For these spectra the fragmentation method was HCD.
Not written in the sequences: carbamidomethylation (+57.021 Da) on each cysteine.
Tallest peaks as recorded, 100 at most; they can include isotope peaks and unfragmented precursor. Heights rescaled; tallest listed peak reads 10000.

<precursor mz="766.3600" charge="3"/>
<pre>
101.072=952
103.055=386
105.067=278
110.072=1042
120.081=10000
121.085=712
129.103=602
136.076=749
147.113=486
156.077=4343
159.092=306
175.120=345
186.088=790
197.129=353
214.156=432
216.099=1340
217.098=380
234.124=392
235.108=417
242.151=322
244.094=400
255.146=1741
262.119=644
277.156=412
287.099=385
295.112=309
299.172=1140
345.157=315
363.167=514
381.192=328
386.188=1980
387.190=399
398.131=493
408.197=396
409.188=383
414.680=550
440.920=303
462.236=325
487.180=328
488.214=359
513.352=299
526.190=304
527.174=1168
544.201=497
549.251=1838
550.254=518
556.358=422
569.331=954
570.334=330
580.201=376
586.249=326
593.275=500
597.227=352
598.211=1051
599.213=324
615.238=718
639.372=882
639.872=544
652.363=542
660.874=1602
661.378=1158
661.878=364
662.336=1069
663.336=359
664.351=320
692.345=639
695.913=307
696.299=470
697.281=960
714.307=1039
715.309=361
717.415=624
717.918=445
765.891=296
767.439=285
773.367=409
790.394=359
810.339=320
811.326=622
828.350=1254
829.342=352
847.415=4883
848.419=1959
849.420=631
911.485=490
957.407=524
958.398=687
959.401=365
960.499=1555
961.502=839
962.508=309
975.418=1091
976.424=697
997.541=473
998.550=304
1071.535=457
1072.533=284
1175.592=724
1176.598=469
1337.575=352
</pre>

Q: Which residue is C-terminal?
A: Histidine (H)

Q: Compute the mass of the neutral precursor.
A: The calculation (m/z − 1.00728) × 3 returns 2296.058 Da.

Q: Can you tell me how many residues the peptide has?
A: Residue count: 21.

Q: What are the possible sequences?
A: QDGNEAVGGFFSQIGQLYMVH
Estimated confidence: very high, 99%
Other candidates: n/a

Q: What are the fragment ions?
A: 101.07 a1, 110.07 H immonium, 120.08 F immonium, 121.09 F immonium+i, 136.08 Y immonium, 156.08 y1, 186.09 int. GQ, 214.16 int. QI-28, 216.10 a2, 217.10 int. FS-18, 235.11 int. FS, 242.15 int. QI, 244.09 b2, 255.15 y2, 262.12 int. GGF, 277.16 int. LY, 287.10 int. DGN, 295.11 int. YM, 299.17 int. QIG, 345.16 int. FSQ-18, 363.17 int. FSQ, 386.19 y3, 387.19 y3+i, 398.13 b4-17, 408.20 int. LYM, 409.19 int. GGFF, 462.24 int. GQLY, 526.19 b5-18, 527.17 b5-17, 544.20 b5, 549.25 y4, 550.25 y4+i, 597.23 b6-18, 598.21 b6-17, 599.21 b6-17+i, 615.24 b6, 662.34 y5, 663.34 y5+i, 696.30 b7-18, 697.28 b7-17, 714.31 b7, 715.31 b7+i, 773.37 y6-17, 790.39 y6, 810.34 b9-18, 811.33 b9-17, 828.35 b9, 847.42 y7, 848.42 y7+i, 849.42 y7+2i, 957.41 b10-18, 958.40 b10-17, 959.40 b10-17+i, 960.50 y8, 961.50 y8+i, 962.51 y8+2i, 975.42 b10, 976.42 b10+i, 1071.54 y9-17, 1072.53 y9-17+i, 1175.59 y10, 1176.60 y10+i, 1337.58 b13

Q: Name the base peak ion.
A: The ion observed at m/z 120.081 is F immonium. It represents the immonium ion of phenylalanine.

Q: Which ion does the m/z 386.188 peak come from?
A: The signal at m/z 386.188 is annotated y3: the last 3 residues (MVH), charge 1+.

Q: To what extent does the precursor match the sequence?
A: The m/z should be 766.3600 in theory, so the error is 0.0 ppm.

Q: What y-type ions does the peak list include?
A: y1, y2, y3, y4, y5, y6, y7, y8 and y10.